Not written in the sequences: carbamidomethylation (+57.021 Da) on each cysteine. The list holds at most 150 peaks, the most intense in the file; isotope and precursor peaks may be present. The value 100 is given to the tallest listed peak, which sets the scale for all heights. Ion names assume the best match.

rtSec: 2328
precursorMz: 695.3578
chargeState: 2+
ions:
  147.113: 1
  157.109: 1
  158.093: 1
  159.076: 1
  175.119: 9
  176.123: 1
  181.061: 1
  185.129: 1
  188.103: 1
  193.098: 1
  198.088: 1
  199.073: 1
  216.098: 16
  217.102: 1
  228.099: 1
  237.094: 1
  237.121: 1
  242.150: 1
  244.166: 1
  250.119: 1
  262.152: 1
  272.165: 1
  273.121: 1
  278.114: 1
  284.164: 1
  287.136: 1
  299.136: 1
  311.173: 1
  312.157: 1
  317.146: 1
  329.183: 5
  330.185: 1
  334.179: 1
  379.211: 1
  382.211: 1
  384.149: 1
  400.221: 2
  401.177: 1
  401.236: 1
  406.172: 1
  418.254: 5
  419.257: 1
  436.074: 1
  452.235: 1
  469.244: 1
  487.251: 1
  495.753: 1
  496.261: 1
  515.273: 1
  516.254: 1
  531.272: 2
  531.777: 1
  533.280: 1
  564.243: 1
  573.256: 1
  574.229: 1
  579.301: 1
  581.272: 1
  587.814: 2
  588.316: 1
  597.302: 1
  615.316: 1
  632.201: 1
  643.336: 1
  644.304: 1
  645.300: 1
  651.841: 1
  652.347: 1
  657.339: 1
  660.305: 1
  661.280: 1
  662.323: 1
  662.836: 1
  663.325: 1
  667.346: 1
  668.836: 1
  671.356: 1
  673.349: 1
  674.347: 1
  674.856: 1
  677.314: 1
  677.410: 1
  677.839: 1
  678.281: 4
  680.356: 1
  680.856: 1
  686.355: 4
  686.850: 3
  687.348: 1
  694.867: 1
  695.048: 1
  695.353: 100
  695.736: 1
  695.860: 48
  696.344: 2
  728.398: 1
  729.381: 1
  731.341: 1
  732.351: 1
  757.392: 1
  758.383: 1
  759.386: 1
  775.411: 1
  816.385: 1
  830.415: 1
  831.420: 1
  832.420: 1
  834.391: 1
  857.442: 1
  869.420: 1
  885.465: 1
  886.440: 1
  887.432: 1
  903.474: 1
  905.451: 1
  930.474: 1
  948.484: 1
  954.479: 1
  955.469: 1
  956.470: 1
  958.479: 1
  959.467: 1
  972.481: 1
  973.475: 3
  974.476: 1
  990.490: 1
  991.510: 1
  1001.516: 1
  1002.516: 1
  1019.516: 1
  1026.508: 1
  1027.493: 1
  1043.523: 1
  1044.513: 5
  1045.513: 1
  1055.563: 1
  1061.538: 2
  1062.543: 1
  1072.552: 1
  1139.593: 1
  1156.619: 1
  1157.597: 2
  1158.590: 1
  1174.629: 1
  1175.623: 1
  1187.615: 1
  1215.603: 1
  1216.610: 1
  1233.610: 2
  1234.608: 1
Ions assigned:
mz,ion
175.119,y(1)
418.254,y(3)
533.280,y(4)
662.323,y(5)
775.411,y(6)
903.474,y(7)
452.235,y(7)++
990.490,y(8)
495.753,y(8)++
1061.538,y(9)
531.272,y(9)++
1174.629,y(10)
587.814,y(10)++
651.841,y(11)++
216.098,b(2)
329.183,b(3)
400.221,b(4)
487.251,b(5)
615.316,b(6)
728.398,b(7)
857.442,b(8)
972.481,b(9)
1215.603,b(11)
157.109,y(1)-H2O
158.093,y(1)-NH3
515.273,y(4)-H2O
516.254,y(4)-NH3
644.304,y(5)-H2O
645.300,y(5)-NH3
757.392,y(6)-H2O
758.383,y(6)-NH3
885.465,y(7)-H2O
886.440,y(7)-NH3
973.475,y(8)-NH3
1043.523,y(9)-H2O
1044.513,y(9)-NH3
1156.619,y(10)-H2O
1157.597,y(10)-NH3
579.301,y(10)-NH3++
643.336,y(11)-NH3++
198.088,b(2)-H2O
199.073,b(2)-NH3
311.173,b(3)-H2O
312.157,b(3)-NH3
382.211,b(4)-H2O
469.244,b(5)-H2O
597.302,b(6)-H2O
188.103,a(2)
686.355,parent-H2O++
159.076,internal AS
185.129,internal IA
242.150,internal QI
287.136,internal ASQ
176.123,y(1) M+1
217.102,b(2) M+1
330.185,b(3) M+1
419.257,y(3) M+1
531.777,y(9)++ M+1
588.316,y(10)++ M+1
652.347,y(11)++ M+1
663.325,y(5) M+1
686.850,parent-H2O++ M+1
687.348,parent-H2O++ M+2
759.386,y(6)-NH3 M+1
974.476,y(8)-NH3 M+1
1045.513,y(9)-NH3 M+1
1062.543,y(9) M+1
1175.623,y(10) M+1
1216.610,b(11) M+1
Best match: SQIASQLEDSRR, probability 0.99
Chemical formula: C55H96N20O22
Precursor error: +0.2 ppm
Intensity explained: 33%
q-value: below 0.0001
From protein: Paramyosin (100174848, B3VTP0)
Position in protein: 231-242
Species: Bombyx mori

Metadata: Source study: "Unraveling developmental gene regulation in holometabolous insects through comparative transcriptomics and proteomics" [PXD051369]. The sample analysed here came from Bombyx mori. Experimental condition: material: whole animal; time: pupa, day 3 post-pupation; stage: pupa. Protease for the digest: trypsin. Data were collected with HCD fragmentation on Orbitrap Exploris 480.